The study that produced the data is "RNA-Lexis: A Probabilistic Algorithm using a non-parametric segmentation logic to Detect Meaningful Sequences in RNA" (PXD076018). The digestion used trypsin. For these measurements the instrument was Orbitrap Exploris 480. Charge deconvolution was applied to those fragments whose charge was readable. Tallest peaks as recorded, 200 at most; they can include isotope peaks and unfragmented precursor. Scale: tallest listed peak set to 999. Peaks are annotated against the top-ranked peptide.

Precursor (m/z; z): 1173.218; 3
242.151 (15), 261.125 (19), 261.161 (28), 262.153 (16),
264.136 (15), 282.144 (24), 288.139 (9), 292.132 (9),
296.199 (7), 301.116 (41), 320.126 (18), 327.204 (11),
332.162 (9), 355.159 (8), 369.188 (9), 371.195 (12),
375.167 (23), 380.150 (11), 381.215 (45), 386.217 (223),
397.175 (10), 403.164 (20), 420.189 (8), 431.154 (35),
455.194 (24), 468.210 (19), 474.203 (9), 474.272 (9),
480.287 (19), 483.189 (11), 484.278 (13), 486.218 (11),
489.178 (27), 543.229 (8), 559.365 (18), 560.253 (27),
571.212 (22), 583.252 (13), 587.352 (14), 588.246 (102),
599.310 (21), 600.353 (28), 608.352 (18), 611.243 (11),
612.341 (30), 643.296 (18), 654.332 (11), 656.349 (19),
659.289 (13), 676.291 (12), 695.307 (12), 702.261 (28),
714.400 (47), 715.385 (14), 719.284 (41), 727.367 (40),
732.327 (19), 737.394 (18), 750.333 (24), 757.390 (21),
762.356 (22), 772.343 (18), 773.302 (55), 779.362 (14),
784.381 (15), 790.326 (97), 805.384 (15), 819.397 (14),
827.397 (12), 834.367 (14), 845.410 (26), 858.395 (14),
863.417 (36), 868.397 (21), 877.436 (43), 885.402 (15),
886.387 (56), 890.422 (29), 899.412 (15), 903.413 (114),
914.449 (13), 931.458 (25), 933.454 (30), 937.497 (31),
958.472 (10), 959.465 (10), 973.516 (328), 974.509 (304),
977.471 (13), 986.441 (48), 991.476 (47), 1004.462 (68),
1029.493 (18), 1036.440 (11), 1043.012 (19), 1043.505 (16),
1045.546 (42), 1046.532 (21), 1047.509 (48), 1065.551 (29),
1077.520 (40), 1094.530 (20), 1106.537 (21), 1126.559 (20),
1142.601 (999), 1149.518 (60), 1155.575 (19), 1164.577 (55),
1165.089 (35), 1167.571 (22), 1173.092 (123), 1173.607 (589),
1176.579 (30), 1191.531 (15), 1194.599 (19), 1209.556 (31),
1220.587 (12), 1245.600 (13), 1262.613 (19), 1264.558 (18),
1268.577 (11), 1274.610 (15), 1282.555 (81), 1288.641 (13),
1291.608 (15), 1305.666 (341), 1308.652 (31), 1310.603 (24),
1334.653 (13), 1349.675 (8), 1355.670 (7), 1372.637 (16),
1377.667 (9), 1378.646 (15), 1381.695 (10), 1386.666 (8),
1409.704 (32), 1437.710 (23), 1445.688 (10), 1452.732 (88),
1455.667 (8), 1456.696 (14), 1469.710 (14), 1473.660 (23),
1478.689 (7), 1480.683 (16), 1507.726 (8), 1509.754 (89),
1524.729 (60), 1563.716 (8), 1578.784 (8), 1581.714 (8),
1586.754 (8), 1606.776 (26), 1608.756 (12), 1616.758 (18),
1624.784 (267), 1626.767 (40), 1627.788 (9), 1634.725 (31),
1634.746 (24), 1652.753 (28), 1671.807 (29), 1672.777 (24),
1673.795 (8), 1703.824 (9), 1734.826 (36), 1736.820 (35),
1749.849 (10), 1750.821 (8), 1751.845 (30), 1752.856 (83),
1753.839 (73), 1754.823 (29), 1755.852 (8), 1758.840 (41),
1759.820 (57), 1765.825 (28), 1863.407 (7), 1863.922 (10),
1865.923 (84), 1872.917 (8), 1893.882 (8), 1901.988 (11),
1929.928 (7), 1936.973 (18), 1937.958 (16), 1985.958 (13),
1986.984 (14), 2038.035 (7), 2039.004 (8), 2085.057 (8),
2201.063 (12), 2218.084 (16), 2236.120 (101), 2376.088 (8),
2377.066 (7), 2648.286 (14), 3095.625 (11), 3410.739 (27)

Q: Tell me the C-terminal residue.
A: The residue is arginine (R).

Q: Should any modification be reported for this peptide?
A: Yes. Present: deamidation on N19.

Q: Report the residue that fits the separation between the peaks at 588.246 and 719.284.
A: With a residue mass of 131.040, methionine (M) matches the gap of 131.038.

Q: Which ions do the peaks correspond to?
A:
y10: 1142.601
y11: 1305.666
y14: 1624.784
y3: 386.217
b9: 903.413
b6: 588.246
y20: 2236.120
b8: 790.326
y13: 1509.754
y12: 1452.732
y16: 1865.923
y15: 1752.856
b12: 1282.555
b10: 1004.462
b11-H2O: 1149.518
b9-NH3: 886.387
b8-NH3: 773.302
b10-H2O: 986.441
y6: 714.400
y9: 1045.546
b7: 719.284
b3: 301.116
y15-H2O: 1734.826
b16-H2O: 1634.725
int PTTALQ: 612.341
b16: 1652.753
y5: 600.353
b7-NH3: 702.261
b17: 1765.825
a6: 560.253
b5: 489.178
y14-H2O: 1606.776
int PYN: 375.167
y21-NH3^2: 1167.571
int DMGV: 403.164
int PAPYNI: 656.349
int YP: 261.125
y17: 1936.973
int N(deam)GF: 320.126
y20-H2O: 2218.084
b9-H2O: 885.402
int LQ: 242.151
y26-H2O^2: 1456.696
int PTTAL: 484.278
y11-NH3: 1288.641
int PTTA: 371.195
int N(deam)GFY: 483.189
int TYD: 380.150
int YPA: 332.162
int MGV: 288.139
y3-NH3: 369.188
b18: 1893.882
b15: 1581.714
b22: 2376.088
y18: 2038.035
y24-H2O^2: 1355.670

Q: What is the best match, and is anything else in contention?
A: NADMGVMALTYDPTTALQN(deam)GFYPAPYNITPNR (confident, 99%)

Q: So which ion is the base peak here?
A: At m/z 1142.601 the ion is y10, which denotes the last 10 residues (PAPYNITPNR), charge 1+.

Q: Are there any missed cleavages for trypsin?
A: None.

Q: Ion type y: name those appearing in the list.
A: y3, y5, y6, y9, y10, y11, y12, y13, y14, y15, y16, y17, y18 and y20.